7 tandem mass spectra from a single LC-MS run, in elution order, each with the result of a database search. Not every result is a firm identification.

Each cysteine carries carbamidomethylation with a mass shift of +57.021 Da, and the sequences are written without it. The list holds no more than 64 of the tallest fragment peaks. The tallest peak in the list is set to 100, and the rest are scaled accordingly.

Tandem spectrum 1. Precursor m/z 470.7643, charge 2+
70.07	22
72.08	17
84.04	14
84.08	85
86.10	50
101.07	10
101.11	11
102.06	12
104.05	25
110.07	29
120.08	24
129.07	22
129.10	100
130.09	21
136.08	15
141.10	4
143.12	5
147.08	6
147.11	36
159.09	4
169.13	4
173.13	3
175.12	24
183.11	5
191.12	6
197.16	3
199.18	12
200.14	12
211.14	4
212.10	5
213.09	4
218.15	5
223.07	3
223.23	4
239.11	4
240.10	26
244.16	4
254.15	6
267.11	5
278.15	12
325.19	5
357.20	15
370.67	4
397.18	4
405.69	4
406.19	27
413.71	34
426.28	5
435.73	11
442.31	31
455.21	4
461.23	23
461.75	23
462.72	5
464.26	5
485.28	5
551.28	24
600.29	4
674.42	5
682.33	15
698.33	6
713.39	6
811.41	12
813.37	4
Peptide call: KLDFTTSK at M+1 [50%]
Labelled peaks:
70.07	22	unassigned
72.08	17	unassigned
84.04	14	unassigned
84.08	85	imm. K-NH3
86.10	50	imm. L/I
101.07	10	unassigned
101.11	11	a1
102.06	12	unassigned
104.05	25	unassigned
110.07	29	unassigned
120.08	24	imm. F
129.07	22	unassigned
129.10	100	y1-H2O
130.09	21	y1-NH3
136.08	15	unassigned
141.10	4	unassigned
143.12	5	unassigned
147.08	6	unassigned
147.11	36	y1
159.09	4	unassigned
169.13	4	unassigned
173.13	3	unassigned
175.12	24	unassigned
183.11	5	unassigned
191.12	6	unassigned
197.16	3	unassigned
199.18	12	unassigned
200.14	12	unassigned
211.14	4	unassigned
212.10	5	unassigned
213.09	4	unassigned
218.15	5	unassigned
223.07	3	unassigned
223.23	4	unassigned
239.11	4	unassigned
240.10	26	unassigned
244.16	4	unassigned
254.15	6	unassigned
267.11	5	unassigned
278.15	12	unassigned
325.19	5	unassigned
357.20	15	unassigned
370.67	4	unassigned
397.18	4	unassigned
405.69	4	unassigned
406.19	27	unassigned
413.71	34	unassigned
426.28	5	unassigned
435.73	11	unassigned
442.31	31	unassigned
455.21	4	unassigned
461.23	23	unassigned
461.75	23	precursor-NH3(2+)
462.72	5	unassigned
464.26	5	unassigned
485.28	5	unassigned
551.28	24	unassigned
600.29	4	unassigned
674.42	5	unassigned
682.33	15	unassigned
698.33	6	y6
713.39	6	unassigned
811.41	12	y7
813.37	4	unassigned

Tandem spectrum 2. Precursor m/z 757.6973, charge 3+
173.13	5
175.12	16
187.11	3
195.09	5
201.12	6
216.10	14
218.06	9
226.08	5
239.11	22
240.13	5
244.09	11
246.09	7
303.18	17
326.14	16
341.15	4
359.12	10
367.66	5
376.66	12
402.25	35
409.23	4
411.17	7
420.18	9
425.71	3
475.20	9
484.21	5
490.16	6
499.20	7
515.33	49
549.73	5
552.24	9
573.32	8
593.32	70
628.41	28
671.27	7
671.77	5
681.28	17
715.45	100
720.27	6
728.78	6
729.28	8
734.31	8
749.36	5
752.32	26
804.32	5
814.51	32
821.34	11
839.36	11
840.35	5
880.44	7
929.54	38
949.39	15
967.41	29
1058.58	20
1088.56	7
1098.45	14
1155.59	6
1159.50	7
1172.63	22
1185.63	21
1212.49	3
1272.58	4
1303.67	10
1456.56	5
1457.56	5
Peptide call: THSPEEASQMNEDVSIIVQR at M+1 [99%]
Labelled peaks:
173.13	5	int(SI-CO)
175.12	16	y1
187.11	3	int(VS)
195.09	5	unassigned
201.12	6	int(SI)
216.10	14	int(SQ)
218.06	9	unassigned
226.08	5	int(NE-H2O)
239.11	22	b2
240.13	5	unassigned
244.09	11	int(NE)
246.09	7	int(MN)
303.18	17	y2
326.14	16	b3
341.15	4	b6(2+)
359.12	10	int(NED)
367.66	5	b7-H2O(2+)
376.66	12	b7(2+)
402.25	35	y3
409.23	4	unassigned
411.17	7	b8-H2O(2+)
420.18	9	b8(2+)
425.71	3	unassigned
475.20	9	b9-H2O(2+)
484.21	5	b9(2+)
490.16	6	int(MNED)
499.20	7	unassigned
515.33	49	y4
549.73	5	b10(2+)
552.24	9	b5
573.32	8	unassigned
593.32	70	unassigned
628.41	28	y5
671.27	7	b12(2+)
671.77	5	unassigned
681.28	17	b6
715.45	100	y6
720.27	6	b13-NH3(2+)
728.78	6	b13(2+)
729.28	8	b13(2+)+i
734.31	8	b7-H2O
749.36	5	unassigned
752.32	26	b7
804.32	5	unassigned
814.51	32	y7
821.34	11	b8-H2O
839.36	11	b8
840.35	5	unassigned
880.44	7	unassigned
929.54	38	y8
949.39	15	b9-H2O
967.41	29	b9
1058.58	20	y9
1088.56	7	unassigned
1098.45	14	b10
1155.59	6	y10-NH3
1159.50	7	unassigned
1172.63	22	y10
1185.63	21	unassigned
1212.49	3	b11
1272.58	4	unassigned
1303.67	10	y11
1456.56	5	b13
1457.56	5	b13+i

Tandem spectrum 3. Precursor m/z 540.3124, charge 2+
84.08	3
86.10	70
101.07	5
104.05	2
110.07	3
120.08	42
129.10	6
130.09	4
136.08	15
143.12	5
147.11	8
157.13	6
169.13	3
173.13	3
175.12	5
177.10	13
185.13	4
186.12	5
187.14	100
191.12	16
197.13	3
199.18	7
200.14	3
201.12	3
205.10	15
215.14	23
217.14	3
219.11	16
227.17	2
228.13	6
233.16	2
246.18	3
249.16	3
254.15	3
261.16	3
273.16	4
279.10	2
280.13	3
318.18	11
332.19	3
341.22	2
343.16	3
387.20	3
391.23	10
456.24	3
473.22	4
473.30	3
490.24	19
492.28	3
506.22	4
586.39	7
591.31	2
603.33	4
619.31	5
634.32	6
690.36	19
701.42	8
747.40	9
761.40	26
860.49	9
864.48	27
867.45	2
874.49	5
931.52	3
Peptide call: TLYDLNLVK at M+1 [99%]
Labelled peaks:
84.08	3	imm. K-NH3
86.10	70	imm. L/I
101.07	5	unassigned
104.05	2	unassigned
110.07	3	unassigned
120.08	42	unassigned
129.10	6	y1-H2O
130.09	4	y1-NH3
136.08	15	imm. Y
143.12	5	unassigned
147.11	8	y1
157.13	6	unassigned
169.13	3	unassigned
173.13	3	unassigned
175.12	5	unassigned
177.10	13	unassigned
185.13	4	unassigned
186.12	5	unassigned
187.14	100	a2
191.12	16	unassigned
197.13	3	b2-H2O
199.18	7	unassigned
200.14	3	int(LN-CO)
201.12	3	unassigned
205.10	15	unassigned
215.14	23	b2
217.14	3	unassigned
219.11	16	unassigned
227.17	2	unassigned
228.13	6	int(LN)
233.16	2	unassigned
246.18	3	y2
249.16	3	unassigned
254.15	3	unassigned
261.16	3	unassigned
273.16	4	unassigned
279.10	2	int(YD)
280.13	3	unassigned
318.18	11	unassigned
332.19	3	unassigned
341.22	2	int(LNL)
343.16	3	int(DLN)
387.20	3	unassigned
391.23	10	unassigned
456.24	3	int(DLNL)
473.22	4	unassigned
473.30	3	y4
490.24	19	unassigned
492.28	3	unassigned
506.22	4	int(YDLN)
586.39	7	y5
591.31	2	unassigned
603.33	4	unassigned
619.31	5	unassigned
634.32	6	unassigned
690.36	19	unassigned
701.42	8	y6
747.40	9	unassigned
761.40	26	unassigned
860.49	9	unassigned
864.48	27	y7
867.45	2	unassigned
874.49	5	unassigned
931.52	3	unassigned

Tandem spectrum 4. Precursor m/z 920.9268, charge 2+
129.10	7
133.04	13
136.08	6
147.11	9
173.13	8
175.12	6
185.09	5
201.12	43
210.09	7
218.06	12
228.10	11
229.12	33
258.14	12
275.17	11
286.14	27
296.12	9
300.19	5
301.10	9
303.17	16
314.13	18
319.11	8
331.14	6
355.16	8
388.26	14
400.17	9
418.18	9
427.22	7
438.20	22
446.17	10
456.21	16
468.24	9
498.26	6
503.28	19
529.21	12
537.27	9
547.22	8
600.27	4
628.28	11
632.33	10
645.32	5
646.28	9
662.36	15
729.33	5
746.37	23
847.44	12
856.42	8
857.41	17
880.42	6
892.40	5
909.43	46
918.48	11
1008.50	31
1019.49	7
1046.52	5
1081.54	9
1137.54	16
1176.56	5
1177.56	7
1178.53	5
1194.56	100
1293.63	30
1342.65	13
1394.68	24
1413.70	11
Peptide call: DLGCTVGEVYNEDLQK at M+1 [99%]
Labelled peaks:
129.10	7	y1-H2O
133.04	13	imm. C(cam)
136.08	6	imm. Y
147.11	9	y1
173.13	8	unassigned
175.12	6	unassigned
185.09	5	unassigned
201.12	43	a2
210.09	7	unassigned
218.06	12	int(GC)
228.10	11	unassigned
229.12	33	b2
258.14	12	a3
275.17	11	y2
286.14	27	b3
296.12	9	unassigned
300.19	5	unassigned
301.10	9	int(GCT-H2O)
303.17	16	unassigned
314.13	18	unassigned
319.11	8	int(GCT)
331.14	6	int(LGC)
355.16	8	unassigned
388.26	14	y3
400.17	9	unassigned
418.18	9	a4
427.22	7	unassigned
438.20	22	unassigned
446.17	10	b4
456.21	16	unassigned
468.24	9	unassigned
498.26	6	unassigned
503.28	19	y4
529.21	12	b5-H2O
537.27	9	unassigned
547.22	8	b5
600.27	4	unassigned
628.28	11	b6-H2O
632.33	10	y5
645.32	5	unassigned
646.28	9	b6
662.36	15	unassigned
729.33	5	unassigned
746.37	23	y6
847.44	12	unassigned
856.42	8	unassigned
857.41	17	unassigned
880.42	6	unassigned
892.40	5	unassigned
909.43	46	y7
918.48	11	unassigned
1008.50	31	y8
1019.49	7	unassigned
1046.52	5	unassigned
1081.54	9	unassigned
1137.54	16	y9
1176.56	5	y10-H2O
1177.56	7	y10-H2O+i
1178.53	5	unassigned
1194.56	100	y10
1293.63	30	y11
1342.65	13	unassigned
1394.68	24	y12
1413.70	11	unassigned

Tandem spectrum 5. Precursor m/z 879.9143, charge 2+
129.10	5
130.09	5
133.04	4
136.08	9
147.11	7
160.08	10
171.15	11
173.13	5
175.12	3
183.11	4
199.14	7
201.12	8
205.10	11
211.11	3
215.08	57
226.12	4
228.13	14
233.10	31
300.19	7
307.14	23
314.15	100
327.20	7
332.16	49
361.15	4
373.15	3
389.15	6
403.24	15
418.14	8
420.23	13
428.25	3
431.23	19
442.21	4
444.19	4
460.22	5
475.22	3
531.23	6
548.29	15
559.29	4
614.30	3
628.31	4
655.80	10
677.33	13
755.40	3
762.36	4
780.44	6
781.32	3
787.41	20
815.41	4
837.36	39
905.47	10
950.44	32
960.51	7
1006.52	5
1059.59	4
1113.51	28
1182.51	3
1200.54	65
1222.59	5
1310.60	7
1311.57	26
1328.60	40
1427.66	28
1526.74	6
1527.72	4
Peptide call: IDCFSETPSQIFGEK at M+1 [50%]
Labelled peaks:
129.10	5	y1-H2O
130.09	5	y1-NH3
133.04	4	imm. C(cam)
136.08	9	unassigned
147.11	7	y1
160.08	10	unassigned
171.15	11	unassigned
173.13	5	unassigned
175.12	3	unassigned
183.11	4	unassigned
199.14	7	unassigned
201.12	8	a2
205.10	11	unassigned
211.11	3	b2-H2O
215.08	57	unassigned
226.12	4	unassigned
228.13	14	unassigned
233.10	31	unassigned
300.19	7	unassigned
307.14	23	unassigned
314.15	100	unassigned
327.20	7	unassigned
332.16	49	unassigned
361.15	4	a3
373.15	3	unassigned
389.15	6	b3
403.24	15	unassigned
418.14	8	unassigned
420.23	13	unassigned
428.25	3	unassigned
431.23	19	unassigned
442.21	4	unassigned
444.19	4	unassigned
460.22	5	unassigned
475.22	3	unassigned
531.23	6	unassigned
548.29	15	unassigned
559.29	4	y10-H2O(2+)
614.30	3	unassigned
628.31	4	unassigned
655.80	10	unassigned
677.33	13	unassigned
755.40	3	unassigned
762.36	4	unassigned
780.44	6	unassigned
781.32	3	unassigned
787.41	20	unassigned
815.41	4	unassigned
837.36	39	unassigned
905.47	10	y8
950.44	32	unassigned
960.51	7	unassigned
1006.52	5	y9
1059.59	4	unassigned
1113.51	28	unassigned
1182.51	3	unassigned
1200.54	65	unassigned
1222.59	5	y11
1310.60	7	unassigned
1311.57	26	unassigned
1328.60	40	unassigned
1427.66	28	unassigned
1526.74	6	unassigned
1527.72	4	unassigned

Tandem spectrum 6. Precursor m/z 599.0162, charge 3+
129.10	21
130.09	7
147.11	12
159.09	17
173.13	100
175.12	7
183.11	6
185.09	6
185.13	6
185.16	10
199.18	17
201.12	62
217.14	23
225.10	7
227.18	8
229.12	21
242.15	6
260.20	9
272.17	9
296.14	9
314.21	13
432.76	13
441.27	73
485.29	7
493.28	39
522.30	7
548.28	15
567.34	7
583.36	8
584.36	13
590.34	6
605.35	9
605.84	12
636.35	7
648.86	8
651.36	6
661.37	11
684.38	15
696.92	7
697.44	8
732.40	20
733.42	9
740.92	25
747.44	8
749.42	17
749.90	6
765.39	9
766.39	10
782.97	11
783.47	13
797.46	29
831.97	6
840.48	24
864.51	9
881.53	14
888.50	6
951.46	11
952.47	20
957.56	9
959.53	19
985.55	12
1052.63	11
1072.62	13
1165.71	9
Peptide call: SLLLASHLNIALCQLK at M+1 [99%]
Labelled peaks:
129.10	21	y1-H2O
130.09	7	y1-NH3
147.11	12	y1
159.09	17	unassigned
173.13	100	a2
175.12	7	unassigned
183.11	6	b2-H2O
185.09	6	unassigned
185.13	6	unassigned
185.16	10	unassigned
199.18	17	unassigned
201.12	62	b2
217.14	23	unassigned
225.10	7	unassigned
227.18	8	unassigned
229.12	21	unassigned
242.15	6	unassigned
260.20	9	y2
272.17	9	unassigned
296.14	9	int(ASH)
314.21	13	b3
432.76	13	unassigned
441.27	73	unassigned
485.29	7	unassigned
493.28	39	unassigned
522.30	7	unassigned
548.28	15	y4
567.34	7	b11(2+)
583.36	8	unassigned
584.36	13	unassigned
590.34	6	unassigned
605.35	9	y10(2+)
605.84	12	y10(2+)+i
636.35	7	unassigned
648.86	8	y11(2+)
651.36	6	unassigned
661.37	11	y5
684.38	15	y12(2+)
696.92	7	unassigned
697.44	8	unassigned
732.40	20	y6
733.42	9	unassigned
740.92	25	y13(2+)
747.44	8	unassigned
749.42	17	unassigned
749.90	6	unassigned
765.39	9	unassigned
766.39	10	unassigned
782.97	11	unassigned
783.47	13	unassigned
797.46	29	y14(2+)
831.97	6	unassigned
840.48	24	unassigned
864.51	9	unassigned
881.53	14	unassigned
888.50	6	unassigned
951.46	11	unassigned
952.47	20	unassigned
957.56	9	unassigned
959.53	19	y8
985.55	12	unassigned
1052.63	11	unassigned
1072.62	13	y9
1165.71	9	unassigned

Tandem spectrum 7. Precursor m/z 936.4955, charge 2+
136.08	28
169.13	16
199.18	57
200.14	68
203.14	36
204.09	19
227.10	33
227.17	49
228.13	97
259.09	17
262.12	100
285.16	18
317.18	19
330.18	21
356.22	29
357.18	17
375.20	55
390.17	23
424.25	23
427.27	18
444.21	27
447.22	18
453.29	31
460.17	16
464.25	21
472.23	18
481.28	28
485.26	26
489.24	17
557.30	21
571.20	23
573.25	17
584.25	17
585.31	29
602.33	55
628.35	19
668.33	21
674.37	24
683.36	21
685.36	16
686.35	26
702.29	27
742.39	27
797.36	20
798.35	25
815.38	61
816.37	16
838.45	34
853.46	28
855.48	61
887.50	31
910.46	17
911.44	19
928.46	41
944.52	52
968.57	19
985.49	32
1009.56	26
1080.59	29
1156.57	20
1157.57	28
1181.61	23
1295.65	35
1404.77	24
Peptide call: LIEESNELGPVGGIFNLA [99%]
Cleavage: one end was not made by the enzyme
Labelled peaks:
136.08	28	unassigned
169.13	16	unassigned
199.18	57	a2
200.14	68	unassigned
203.14	36	y2
204.09	19	unassigned
227.10	33	unassigned
227.17	49	b2
228.13	97	int(GGI)
259.09	17	unassigned
262.12	100	unassigned
285.16	18	unassigned
317.18	19	y3
330.18	21	unassigned
356.22	29	b3
357.18	17	int(NEL)
375.20	55	int(IFN)
390.17	23	unassigned
424.25	23	int(PVGGI)
427.27	18	unassigned
444.21	27	unassigned
447.22	18	y4-NH3
453.29	31	unassigned
460.17	16	int(EESN)
464.25	21	y4
472.23	18	unassigned
481.28	28	unassigned
485.26	26	b4
489.24	17	unassigned
557.30	21	unassigned
571.20	23	unassigned
573.25	17	unassigned
584.25	17	unassigned
585.31	29	unassigned
602.33	55	unassigned
628.35	19	unassigned
668.33	21	b6-H2O
674.37	24	unassigned
683.36	21	unassigned
685.36	16	unassigned
686.35	26	b6
702.29	27	unassigned
742.39	27	unassigned
797.36	20	b7-H2O
798.35	25	b7-NH3
815.38	61	b7
816.37	16	unassigned
838.45	34	unassigned
853.46	28	unassigned
855.48	61	unassigned
887.50	31	y9
910.46	17	b8-H2O
911.44	19	b8-NH3
928.46	41	b8
944.52	52	y10
968.57	19	unassigned
985.49	32	b9
1009.56	26	unassigned
1080.59	29	unassigned
1156.57	20	unassigned
1157.57	28	unassigned
1181.61	23	b11
1295.65	35	b13
1404.77	24	unassigned

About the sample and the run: Origin (species): Psylliodes chrysocephalus. Digestion protease: trypsin. Instrument and fragmentation method: Q Exactive, HCD.